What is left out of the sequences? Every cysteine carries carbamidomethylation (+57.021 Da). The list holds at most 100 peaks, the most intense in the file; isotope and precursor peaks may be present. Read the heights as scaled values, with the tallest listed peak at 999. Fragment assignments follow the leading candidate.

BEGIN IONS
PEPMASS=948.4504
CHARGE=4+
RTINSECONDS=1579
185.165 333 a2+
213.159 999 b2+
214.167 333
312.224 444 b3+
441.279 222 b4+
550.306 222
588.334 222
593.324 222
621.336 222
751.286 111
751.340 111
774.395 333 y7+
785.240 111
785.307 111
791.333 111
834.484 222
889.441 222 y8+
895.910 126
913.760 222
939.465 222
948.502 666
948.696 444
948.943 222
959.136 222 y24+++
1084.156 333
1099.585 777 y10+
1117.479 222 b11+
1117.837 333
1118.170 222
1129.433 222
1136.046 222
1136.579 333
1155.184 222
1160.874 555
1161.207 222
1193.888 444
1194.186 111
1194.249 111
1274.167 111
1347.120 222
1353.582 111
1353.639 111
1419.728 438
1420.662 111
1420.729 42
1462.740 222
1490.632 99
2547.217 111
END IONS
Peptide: VLVETSGDDNSKCDWSHMLQFNKPLDGESVVQR (90%)
Chemical formula: C161H252N46O56S2
Calculated monoisotopic mass: 3789.7727 Da

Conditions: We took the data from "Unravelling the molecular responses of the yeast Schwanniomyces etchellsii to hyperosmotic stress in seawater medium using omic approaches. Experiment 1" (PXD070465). The sample: organism: Schwanniomyces etchellsii; strain: CECT 11406; material: yeast cells. Digestion protease: trypsin. The instrument in this experiment was TripleTOF 6600+.